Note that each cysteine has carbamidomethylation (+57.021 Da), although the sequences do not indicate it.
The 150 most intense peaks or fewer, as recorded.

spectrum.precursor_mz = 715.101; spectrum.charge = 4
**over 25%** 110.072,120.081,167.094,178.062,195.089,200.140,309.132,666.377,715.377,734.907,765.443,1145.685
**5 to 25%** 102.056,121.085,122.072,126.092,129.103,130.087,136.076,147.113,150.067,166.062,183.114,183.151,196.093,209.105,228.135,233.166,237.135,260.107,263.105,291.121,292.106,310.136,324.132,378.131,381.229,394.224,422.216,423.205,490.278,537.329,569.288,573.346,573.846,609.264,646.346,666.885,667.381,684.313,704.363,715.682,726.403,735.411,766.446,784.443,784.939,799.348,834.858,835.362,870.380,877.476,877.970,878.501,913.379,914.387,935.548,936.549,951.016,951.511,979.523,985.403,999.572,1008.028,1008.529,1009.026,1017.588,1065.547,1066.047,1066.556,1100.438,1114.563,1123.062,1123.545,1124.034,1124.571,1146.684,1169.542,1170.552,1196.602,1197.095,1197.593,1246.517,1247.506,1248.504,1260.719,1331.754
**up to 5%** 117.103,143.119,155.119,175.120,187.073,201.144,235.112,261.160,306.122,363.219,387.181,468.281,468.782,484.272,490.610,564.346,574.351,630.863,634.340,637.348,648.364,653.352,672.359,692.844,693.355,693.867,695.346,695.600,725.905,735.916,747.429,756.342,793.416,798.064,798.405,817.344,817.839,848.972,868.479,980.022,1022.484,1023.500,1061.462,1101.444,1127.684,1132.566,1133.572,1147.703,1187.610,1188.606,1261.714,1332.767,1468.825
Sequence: GHNIFDDGGFGEVHADPIK[+86.0004]VERPHK
Certainty: near certain, 98%
Molecular formula: C126H185N37O40
Monoisotopic mass: 2856.3580 Da
Bond coverage: 15 of 24
Measured neutral mass: 2856.375 Da
Order not fixed by the main ion series: G1-H2, F10-E12, V13-D16, P17-I18, P23-H24
Peak identities:
102.056  E immonium
110.072  H immonium
120.081  F immonium
121.085  F immonium isotope
129.103  y1-H2O
130.087  y1-NH3
147.113  y1
167.094  a2
187.073  internal GE
195.089  b2
196.093  b2 isotope
200.140  internal NI-CO
201.144  internal NI-CO isotope
209.105  internal HA
228.135  internal NI
233.166  internal IF-CO
235.112  internal FD-CO
237.135  internal VH
261.160  internal IF
263.105  internal FD
291.121  b3-H2O
292.106  b3-NH3
309.132  b3
310.136  b3 isotope
324.132  internal HAD
363.219  y3-H2O
378.131  internal FDD
381.229  y3
394.224  a4
422.216  b4
423.205  internal GEVH
490.278  y7 2+
537.329  y4
569.288  b5
648.364  y5-H2O
653.352  internal PIK[+86.0004]VE
666.377  y5
667.381  y5 isotope
684.313  b6
747.429  y6-H2O
765.443  y6
766.446  y6 isotope
799.348  b7
834.858  b16 2+
835.362  b16 2+ isotope
913.379  b9
914.387  b9 isotope
979.523  y7
1100.438  b11-NH3
1101.444  b11-NH3 isotope
1246.517  b12

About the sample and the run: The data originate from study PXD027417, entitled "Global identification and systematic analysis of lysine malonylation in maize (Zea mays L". The sample derives from Zea mays. Qualitative survey of lysine malonylation in maize young leaves. Leaf protein pooled from three plants was digested, fractionated and enriched with an anti-malonyllysine antibody, then analysed by LC-MS/MS to map malonylation sites; there is no comparison between conditions. Sample details: strain: Qingnong-11; material: young leaves; time: four-leaf stage; setting: greenhouse, 25 °C; extract: anti-malonyllysine antibody enrichment of tryptic peptides. The proteins underwent trypsin digestion. These are HCD spectra acquired on Q Exactive Plus.